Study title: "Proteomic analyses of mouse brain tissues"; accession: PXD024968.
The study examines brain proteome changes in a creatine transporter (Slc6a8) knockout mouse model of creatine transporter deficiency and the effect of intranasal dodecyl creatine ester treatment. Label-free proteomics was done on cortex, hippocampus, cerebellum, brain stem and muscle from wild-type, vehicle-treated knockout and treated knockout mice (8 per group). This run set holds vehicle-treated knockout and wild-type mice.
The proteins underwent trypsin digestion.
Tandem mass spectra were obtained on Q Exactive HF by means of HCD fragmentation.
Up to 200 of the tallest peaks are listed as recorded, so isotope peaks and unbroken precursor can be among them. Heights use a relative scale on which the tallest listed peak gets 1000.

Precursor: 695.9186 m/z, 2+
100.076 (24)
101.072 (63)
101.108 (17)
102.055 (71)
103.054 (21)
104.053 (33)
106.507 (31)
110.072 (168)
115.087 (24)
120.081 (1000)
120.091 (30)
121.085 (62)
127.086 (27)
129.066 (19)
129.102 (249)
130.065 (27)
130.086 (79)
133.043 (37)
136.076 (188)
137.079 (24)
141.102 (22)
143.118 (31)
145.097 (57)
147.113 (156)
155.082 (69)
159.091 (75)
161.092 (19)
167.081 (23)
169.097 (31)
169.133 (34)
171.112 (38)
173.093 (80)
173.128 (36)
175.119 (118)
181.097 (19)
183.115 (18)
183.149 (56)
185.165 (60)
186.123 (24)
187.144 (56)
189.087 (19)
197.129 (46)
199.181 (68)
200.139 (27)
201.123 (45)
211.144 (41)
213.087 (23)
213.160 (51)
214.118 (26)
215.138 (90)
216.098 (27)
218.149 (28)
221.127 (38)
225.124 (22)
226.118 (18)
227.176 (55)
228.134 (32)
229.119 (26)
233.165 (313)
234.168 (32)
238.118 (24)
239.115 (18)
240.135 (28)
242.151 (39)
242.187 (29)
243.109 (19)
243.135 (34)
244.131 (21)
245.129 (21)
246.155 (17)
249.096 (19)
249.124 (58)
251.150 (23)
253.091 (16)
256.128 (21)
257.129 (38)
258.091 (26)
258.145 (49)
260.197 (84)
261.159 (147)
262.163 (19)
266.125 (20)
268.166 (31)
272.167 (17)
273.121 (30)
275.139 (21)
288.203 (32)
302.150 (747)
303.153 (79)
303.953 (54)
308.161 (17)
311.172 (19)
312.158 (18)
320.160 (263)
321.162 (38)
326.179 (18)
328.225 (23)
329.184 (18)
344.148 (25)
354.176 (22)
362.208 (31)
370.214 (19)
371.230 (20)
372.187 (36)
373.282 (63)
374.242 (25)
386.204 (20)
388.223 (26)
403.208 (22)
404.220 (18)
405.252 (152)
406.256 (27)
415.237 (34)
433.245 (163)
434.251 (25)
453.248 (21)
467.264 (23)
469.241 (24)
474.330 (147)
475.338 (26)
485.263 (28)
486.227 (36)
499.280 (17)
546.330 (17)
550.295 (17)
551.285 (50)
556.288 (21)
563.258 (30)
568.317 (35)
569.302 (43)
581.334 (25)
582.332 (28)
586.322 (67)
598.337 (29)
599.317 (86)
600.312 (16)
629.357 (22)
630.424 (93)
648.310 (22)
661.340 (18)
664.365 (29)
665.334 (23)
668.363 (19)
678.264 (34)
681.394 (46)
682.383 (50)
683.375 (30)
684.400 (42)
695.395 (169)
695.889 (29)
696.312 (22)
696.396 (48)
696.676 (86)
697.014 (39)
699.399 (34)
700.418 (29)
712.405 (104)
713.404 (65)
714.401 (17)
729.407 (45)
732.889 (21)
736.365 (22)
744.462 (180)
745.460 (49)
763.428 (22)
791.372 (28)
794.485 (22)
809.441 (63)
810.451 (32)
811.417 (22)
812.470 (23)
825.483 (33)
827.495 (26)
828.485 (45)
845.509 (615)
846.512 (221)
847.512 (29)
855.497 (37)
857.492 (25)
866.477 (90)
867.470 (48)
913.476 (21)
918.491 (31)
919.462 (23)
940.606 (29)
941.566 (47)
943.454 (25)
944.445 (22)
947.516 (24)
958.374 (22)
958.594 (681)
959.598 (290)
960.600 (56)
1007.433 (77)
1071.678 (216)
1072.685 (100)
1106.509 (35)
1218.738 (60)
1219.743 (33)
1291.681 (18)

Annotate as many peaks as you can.
y1+ +K 147.113, y2+ +L 260.197, y3+ +L 373.282, y4+ +T 474.330, y6+ +GV 630.424, y7+ +N 744.462, y8+ +T 845.509, y9+ +I 958.594, y10+ +I 1071.678, y11+ +F 1218.738, b2+ +AT 173.093, b3+ +F 320.160, b4+ +I 433.245, b5+ +I 546.330, y1-H2O+ 129.102, y1-NH3+ 130.086, y2-H2O+ 242.187, y8-H2O+ 827.495, y8-NH3+ 828.485, y9-NH3+ 941.566, b2-H2O+ 155.082, b3-H2O+ 302.150, b4-H2O+ 415.237, a2+ 145.097, a4+ 405.252, VT-CO internal 173.128, VT-H2O internal 183.115, IT-CO internal 187.144, IT-H2O internal 197.129, II-CO internal 199.181, VT internal 201.123, IT internal 215.138, TN internal 216.098, TF-CO internal 221.127, II internal 227.176, FI-CO internal 233.165, GVT-H2O internal 240.135, TF internal 249.124, GVT internal 258.145, FI internal 261.159, TNG internal 273.121, ITN-H2O internal 311.172, IIT internal 328.225, ITN internal 329.184, TFI internal 362.208, GVTL internal 371.230, TNGV internal 372.187, FII internal 374.242, ITNG internal 386.204, Imm-K 101.108, Imm-F 120.081, Imm-F 13C 121.085, FI-CO internal 13C 234.168, FI internal 13C 262.163, b3-H2O+ 13C 303.153, b3+ 13C 321.162, a4+ 13C 406.256, b4+ 13C 434.251, y4+ 13C 475.338, y7+ 13C 745.460, y8+ 13C 846.512, y8+ 13C2 847.512, y9+ 13C 959.598, y9+ 13C2 960.600, y10+ 13C 1072.685, y11+ 13C 1219.743

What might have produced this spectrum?
ATFIITNGVTLLK - 99%

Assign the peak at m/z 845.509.
Assignment for m/z 845.509: y8+, i.e. the last 8 residues (TNGVTLLK), charge 1+.

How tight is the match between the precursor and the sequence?
Calculation gives m/z 695.9189, hence an error of -0.4 ppm.